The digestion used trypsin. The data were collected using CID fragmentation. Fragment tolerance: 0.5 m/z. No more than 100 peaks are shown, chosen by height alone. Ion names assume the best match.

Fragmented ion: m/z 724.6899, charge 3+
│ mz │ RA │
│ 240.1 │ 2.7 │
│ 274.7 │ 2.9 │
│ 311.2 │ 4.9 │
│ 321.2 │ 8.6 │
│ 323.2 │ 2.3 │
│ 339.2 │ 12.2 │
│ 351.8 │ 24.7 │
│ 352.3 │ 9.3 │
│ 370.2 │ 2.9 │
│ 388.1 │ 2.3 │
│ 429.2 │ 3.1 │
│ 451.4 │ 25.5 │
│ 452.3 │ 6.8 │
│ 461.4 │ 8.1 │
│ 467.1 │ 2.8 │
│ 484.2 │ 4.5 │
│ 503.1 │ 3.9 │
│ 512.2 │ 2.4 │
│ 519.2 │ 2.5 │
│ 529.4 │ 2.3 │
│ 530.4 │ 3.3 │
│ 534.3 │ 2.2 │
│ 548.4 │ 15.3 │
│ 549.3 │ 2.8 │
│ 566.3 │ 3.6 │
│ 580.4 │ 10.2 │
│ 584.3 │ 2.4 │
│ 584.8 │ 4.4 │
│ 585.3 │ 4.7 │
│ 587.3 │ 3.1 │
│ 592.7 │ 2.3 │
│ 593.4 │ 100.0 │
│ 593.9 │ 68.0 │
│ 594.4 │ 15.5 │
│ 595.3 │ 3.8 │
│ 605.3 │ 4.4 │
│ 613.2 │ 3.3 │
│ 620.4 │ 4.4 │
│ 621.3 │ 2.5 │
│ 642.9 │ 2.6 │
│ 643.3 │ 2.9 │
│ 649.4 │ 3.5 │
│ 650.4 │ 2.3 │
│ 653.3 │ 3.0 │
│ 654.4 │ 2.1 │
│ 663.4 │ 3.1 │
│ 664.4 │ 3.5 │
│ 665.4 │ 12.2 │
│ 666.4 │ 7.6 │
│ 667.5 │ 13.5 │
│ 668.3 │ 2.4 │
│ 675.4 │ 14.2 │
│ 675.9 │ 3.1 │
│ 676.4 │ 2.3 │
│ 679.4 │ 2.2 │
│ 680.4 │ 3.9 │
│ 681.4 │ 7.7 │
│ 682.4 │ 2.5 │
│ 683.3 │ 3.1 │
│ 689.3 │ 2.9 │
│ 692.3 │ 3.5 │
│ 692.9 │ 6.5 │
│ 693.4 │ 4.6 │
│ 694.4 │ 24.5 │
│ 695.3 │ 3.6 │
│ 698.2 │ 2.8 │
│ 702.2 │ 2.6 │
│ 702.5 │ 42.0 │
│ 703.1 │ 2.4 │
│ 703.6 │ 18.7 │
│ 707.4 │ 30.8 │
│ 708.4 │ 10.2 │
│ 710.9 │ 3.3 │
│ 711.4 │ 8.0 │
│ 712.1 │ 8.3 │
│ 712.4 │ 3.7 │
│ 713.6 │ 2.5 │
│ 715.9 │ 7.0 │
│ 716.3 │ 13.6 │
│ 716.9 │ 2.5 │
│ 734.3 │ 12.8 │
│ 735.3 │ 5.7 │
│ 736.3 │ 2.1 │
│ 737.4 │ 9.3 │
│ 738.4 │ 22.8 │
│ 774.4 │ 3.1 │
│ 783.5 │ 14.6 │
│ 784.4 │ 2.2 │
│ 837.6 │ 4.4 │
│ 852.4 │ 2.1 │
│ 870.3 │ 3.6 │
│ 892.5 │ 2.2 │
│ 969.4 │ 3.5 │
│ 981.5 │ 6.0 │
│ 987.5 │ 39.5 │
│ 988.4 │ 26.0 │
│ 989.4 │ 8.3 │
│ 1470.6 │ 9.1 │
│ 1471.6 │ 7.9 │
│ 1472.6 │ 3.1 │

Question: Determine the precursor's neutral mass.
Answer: Neutral mass = 3 × (m/z − 1.00728) = 2171.048 Da.

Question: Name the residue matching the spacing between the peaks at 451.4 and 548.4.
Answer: A residue mass of 97.1, that of proline (P), matches the observed gap of 97.0.

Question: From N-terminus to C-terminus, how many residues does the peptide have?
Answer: Number of residues: 20.

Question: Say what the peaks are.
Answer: [(351.8, "y4^2"), (451.4, "y1"), (452.3, "y1 M+1"), (519.2, "b4"), (548.4, "y2"), (549.3, "y2 M+1"), (593.4, "y10^2"), (642.9, "y11^2"), (702.5, "y4"), (716.3, "b7-H2O"), (734.3, "b7"), (735.3, "b7 M+1"), (987.5, "b10"), (988.4, "b10 M+1"), (1470.6, "b16"), (1471.6, "b16 M+1")]

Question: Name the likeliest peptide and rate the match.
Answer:
* MEEESGAPGVPSGNGAPGPK(tmtpro) (confidence 0.99)

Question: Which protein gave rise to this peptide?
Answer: Heterogeneous nuclear ribonucleoprotein M (HNRNPM, P52272), residues 18 to 37.

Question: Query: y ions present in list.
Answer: y1, y2, y4, y10 and y11.